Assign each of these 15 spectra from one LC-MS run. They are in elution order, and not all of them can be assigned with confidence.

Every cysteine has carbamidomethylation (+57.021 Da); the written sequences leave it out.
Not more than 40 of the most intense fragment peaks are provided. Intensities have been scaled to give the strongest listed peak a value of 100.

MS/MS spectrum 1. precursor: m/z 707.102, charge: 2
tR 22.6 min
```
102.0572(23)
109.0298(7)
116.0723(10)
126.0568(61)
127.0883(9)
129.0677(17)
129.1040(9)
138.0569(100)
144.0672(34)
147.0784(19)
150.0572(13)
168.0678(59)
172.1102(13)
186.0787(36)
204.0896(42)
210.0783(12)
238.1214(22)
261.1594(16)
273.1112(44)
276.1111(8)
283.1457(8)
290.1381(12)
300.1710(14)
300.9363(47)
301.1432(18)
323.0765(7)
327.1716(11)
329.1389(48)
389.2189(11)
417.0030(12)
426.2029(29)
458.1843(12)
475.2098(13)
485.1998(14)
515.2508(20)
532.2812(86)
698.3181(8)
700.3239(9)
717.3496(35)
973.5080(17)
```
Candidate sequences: no reliable match

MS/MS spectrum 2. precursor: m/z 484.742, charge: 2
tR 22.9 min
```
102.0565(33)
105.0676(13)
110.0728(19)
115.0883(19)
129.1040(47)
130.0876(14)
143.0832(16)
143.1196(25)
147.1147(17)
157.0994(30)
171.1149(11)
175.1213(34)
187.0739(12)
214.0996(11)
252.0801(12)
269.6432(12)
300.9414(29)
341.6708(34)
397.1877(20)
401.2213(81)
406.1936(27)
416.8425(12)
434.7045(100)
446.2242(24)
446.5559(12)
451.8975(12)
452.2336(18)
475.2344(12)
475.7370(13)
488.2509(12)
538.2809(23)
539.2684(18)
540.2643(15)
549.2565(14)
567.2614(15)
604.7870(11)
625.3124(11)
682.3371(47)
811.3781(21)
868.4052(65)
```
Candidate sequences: none found

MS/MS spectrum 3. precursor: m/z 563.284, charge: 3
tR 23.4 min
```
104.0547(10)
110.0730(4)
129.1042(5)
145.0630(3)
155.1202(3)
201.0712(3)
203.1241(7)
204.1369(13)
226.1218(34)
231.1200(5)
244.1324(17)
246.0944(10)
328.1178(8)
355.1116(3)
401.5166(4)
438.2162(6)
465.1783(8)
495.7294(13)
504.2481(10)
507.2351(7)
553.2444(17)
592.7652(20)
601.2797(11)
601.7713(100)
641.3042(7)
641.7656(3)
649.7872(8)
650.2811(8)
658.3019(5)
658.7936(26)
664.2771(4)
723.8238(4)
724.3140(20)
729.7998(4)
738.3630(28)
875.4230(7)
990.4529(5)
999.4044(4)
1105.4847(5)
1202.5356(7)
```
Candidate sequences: not identified

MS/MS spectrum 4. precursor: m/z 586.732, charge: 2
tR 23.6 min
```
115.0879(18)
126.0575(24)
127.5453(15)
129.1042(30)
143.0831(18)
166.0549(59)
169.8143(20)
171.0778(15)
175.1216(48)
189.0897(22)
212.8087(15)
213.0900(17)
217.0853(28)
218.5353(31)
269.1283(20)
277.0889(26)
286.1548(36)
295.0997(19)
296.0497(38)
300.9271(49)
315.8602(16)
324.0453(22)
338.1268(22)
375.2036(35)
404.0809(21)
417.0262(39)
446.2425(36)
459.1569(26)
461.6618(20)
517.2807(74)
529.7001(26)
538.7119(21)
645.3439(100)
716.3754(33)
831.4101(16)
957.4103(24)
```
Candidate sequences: no peptide assigned

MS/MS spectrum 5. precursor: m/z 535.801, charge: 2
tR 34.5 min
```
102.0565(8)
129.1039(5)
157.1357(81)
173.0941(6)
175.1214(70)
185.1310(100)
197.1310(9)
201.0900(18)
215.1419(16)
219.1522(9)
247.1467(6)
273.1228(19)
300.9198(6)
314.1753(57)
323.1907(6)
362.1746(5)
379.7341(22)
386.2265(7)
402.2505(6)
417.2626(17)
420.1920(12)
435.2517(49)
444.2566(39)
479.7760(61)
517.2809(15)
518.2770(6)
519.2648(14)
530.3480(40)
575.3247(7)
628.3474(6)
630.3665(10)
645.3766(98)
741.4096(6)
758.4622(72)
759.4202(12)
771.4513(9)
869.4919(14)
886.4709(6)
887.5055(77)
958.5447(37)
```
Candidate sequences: {"AIDPVAAANTK": "40%"}
Assigned peaks: 575.3247 is y6; 771.4513 is y8; 386.2265 is y8^2; 886.4709 is y9; 185.1310 is b2; 129.1039 is y1-H2O; 157.1357 is a2
Apparently also in the isolation window: LAEIDINRK/2 at m/z 536.32, with 314.1753 is b3; 417.2626 is y3; 530.3480 is y4; 645.3766 is y5; 758.4622 is y6; 887.5055 is y7; 958.5447 is y8

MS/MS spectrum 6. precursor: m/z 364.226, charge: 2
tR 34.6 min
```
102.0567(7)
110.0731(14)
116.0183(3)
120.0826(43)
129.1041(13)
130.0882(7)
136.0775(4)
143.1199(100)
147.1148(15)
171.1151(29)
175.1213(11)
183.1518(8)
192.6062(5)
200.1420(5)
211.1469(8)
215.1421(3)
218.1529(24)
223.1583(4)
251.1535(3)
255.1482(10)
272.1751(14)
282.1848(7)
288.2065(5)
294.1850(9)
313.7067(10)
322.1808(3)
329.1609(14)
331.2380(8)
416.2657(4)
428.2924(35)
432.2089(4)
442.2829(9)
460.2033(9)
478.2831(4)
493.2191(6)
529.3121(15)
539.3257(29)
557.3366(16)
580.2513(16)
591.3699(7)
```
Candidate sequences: {"GLEPLAK": "90%"}
Theoretical neutral mass: 726.4276 Da | Matched intensity: 58%
Assigned peaks: 147.1148 is y1; 218.1529 is y2; 331.2380 is y3; 428.2924 is y4; 557.3366 is y5; 171.1151 is b2; 129.1041 is y1-H2O; 130.0882 is y1-NH3; 200.1420 is y2-H2O; 539.3257 is y5-H2O; 143.1199 is a2; 183.1518 is int. PL-CO; 211.1469 is int. PL; 282.1848 is int. PLA; 102.0567 is imm. E

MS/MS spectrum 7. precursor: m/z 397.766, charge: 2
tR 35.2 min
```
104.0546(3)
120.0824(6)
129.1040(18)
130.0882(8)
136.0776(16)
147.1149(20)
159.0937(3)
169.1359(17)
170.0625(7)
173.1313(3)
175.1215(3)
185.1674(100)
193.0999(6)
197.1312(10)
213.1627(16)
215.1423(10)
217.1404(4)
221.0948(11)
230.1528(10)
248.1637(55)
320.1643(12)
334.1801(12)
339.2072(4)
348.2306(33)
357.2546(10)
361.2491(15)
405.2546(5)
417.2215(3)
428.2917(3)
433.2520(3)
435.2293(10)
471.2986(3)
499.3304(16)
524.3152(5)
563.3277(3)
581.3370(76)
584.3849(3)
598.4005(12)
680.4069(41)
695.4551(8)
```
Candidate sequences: {"LIPNIPK": "40%"}
Assigned peaks: 147.1149 is y1; 357.2546 is y3; 471.2986 is y4; 130.0882 is y1-NH3

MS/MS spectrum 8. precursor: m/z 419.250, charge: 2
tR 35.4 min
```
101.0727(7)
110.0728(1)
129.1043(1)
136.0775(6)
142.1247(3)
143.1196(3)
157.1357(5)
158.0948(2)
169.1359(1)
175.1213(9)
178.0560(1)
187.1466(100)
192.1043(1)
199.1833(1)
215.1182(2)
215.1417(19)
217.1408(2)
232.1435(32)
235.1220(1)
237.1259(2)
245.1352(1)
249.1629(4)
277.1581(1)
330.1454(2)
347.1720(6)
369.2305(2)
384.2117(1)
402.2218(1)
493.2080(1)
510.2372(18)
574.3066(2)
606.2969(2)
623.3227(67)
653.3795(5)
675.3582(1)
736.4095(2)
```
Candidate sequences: no peptide assigned

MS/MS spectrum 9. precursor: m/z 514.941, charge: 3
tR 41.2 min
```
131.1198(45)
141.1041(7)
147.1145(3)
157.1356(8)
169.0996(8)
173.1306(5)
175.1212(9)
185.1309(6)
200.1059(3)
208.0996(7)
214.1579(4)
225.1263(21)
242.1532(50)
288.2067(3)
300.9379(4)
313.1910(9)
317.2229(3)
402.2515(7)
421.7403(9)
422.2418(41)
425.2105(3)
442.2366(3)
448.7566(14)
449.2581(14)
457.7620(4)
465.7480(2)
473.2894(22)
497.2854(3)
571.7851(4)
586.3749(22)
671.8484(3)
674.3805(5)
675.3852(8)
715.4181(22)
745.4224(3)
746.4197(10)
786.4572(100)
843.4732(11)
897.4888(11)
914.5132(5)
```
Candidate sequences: {"SLSLPDGEAGIGDRR": "30%"}
Assigned peaks: 175.1212 is y1; 465.7480 is y9^2; 571.7851 is y11^2; 671.8484 is y13^2; 173.1306 is a2

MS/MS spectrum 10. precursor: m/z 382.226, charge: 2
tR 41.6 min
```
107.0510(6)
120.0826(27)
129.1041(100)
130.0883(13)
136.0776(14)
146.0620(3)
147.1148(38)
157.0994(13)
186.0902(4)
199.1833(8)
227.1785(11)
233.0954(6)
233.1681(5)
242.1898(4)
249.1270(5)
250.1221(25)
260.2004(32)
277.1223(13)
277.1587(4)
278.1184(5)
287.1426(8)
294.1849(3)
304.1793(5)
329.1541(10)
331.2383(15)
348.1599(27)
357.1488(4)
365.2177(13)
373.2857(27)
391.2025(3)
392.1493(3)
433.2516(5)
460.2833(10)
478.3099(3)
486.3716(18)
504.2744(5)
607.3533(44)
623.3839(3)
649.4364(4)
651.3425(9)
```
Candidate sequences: {"GVFEAIK": "90%"}
Theoretical neutral mass: 762.4276 Da | Matched intensity: 63%
Assigned peaks: 147.1148 is y1; 260.2004 is y2; 331.2383 is y3; 460.2833 is y4; 607.3533 is y5; 304.1793 is y5^2; 157.0994 is b2; 130.0883 is y1-NH3; 242.1898 is y2-H2O; 129.1041 is a2; 249.1270 is int. FE-CO; 277.1223 is int. FE; 348.1599 is int. FEA; 120.0826 is imm. F

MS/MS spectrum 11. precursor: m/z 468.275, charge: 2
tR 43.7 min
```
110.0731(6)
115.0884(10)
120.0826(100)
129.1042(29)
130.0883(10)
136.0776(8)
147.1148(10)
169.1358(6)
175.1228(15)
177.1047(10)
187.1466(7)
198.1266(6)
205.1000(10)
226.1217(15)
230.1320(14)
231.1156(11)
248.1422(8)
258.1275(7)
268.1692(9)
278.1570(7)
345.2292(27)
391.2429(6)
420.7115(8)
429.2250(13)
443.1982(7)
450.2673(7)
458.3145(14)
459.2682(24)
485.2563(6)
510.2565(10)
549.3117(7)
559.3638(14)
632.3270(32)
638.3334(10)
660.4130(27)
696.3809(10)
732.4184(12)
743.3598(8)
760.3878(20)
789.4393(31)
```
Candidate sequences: {"QFTTIGLR": "85%"}
Theoretical neutral mass: 934.5236 Da | Matched intensity: 37%
Assigned peaks: 345.2292 is y3; 458.3145 is y4; 559.3638 is y5; 660.4130 is y6; 258.1275 is b2-H2O; 248.1422 is a2; 459.2682 is prec-H2O^2; 120.0826 is imm. F

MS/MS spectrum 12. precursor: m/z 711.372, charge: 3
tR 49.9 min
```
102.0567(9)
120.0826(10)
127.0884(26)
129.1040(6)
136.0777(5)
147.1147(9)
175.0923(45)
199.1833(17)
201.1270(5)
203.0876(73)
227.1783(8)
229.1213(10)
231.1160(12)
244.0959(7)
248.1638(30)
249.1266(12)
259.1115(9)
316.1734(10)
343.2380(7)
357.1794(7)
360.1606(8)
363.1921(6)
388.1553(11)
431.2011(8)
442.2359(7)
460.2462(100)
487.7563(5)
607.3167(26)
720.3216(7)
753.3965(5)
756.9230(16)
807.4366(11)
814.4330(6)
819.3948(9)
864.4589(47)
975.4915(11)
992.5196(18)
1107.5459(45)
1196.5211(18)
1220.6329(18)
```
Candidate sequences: no peptide assigned

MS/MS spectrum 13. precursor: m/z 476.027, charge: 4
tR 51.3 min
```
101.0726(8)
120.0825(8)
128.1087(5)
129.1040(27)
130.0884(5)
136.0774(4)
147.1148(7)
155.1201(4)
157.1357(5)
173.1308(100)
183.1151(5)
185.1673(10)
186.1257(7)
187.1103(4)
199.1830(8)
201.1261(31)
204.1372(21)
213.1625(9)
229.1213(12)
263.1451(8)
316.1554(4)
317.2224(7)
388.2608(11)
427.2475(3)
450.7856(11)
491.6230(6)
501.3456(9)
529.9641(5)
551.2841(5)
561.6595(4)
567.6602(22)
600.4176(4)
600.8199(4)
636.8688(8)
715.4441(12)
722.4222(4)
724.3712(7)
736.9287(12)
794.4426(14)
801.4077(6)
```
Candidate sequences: no confident match

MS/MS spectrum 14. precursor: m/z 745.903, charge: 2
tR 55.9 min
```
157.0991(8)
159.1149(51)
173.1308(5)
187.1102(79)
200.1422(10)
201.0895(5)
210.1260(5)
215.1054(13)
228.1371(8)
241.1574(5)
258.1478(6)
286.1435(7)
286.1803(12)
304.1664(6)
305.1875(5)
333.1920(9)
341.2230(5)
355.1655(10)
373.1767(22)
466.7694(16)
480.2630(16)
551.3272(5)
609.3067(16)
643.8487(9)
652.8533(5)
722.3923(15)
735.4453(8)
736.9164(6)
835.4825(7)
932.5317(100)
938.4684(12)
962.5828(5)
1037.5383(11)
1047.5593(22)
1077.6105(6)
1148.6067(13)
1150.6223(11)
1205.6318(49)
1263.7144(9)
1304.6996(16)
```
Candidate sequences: {"SVVGTDPLLEFGTR": "90%"}
Theoretical neutral mass: 1489.7777 Da | Matched intensity: 75%
Assigned peaks: 333.1920 is y3; 480.2630 is y4; 609.3067 is y5; 722.3923 is y6; 835.4825 is y7; 932.5317 is y8; 466.7694 is y8^2; 1047.5593 is y9; 1148.6067 is y10; 1205.6318 is y11; 1304.6996 is y12; 652.8533 is y12^2; 187.1102 is b2; 286.1803 is b3; 643.8487 is y12-H2O^2; 159.1149 is a2; 157.0991 is int. VG; 258.1478 is int. VGT; 373.1767 is int. VGTD
Apparently also in the isolation window: DVAENGGIALFVGTK/2 at m/z 745.91, with 215.1054 is b2; 286.1435 is b3; 305.1875 is y3; 551.3272 is y5; 735.4453 is y7; 962.5828 is y10

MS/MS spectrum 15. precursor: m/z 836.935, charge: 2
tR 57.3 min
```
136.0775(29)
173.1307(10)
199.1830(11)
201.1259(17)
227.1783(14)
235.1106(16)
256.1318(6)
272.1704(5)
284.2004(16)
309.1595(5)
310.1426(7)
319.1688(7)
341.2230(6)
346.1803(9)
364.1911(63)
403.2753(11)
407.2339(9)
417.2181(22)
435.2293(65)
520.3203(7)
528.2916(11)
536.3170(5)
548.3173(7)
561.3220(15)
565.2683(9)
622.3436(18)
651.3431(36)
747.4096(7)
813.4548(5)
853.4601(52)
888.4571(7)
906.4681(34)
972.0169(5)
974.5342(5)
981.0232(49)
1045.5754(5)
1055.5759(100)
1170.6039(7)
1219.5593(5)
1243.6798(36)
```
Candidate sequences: {"ILNICDMPIGIEER": "50%"}
Assigned peaks: 813.4548 is y7; 407.2339 is y7^2; 1219.5593 is y10; 227.1783 is b2; 341.2230 is b3; 199.1830 is a2
Apparently also in the isolation window: LLGFPTANIEVTSGVR/2 at m/z 837.48, with 284.2004 is b3; 747.4096 is y7; 974.5342 is y9; 1045.5754 is y10; 1243.6798 is y12

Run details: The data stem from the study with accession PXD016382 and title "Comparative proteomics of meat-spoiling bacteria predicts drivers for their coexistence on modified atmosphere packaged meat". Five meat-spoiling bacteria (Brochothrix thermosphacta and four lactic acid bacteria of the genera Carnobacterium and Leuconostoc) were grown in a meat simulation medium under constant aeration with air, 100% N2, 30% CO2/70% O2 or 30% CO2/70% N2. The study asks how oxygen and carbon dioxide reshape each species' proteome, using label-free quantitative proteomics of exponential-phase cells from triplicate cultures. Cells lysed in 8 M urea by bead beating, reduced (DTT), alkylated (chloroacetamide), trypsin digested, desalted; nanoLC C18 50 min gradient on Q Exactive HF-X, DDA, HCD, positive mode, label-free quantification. Sample details: material: bacterial cells; medium: meat simulation medium; time: exponential growth phase. Proteolysis was carried out with trypsin. Instrument: Q Exactive HF-X; fragmentation: HCD.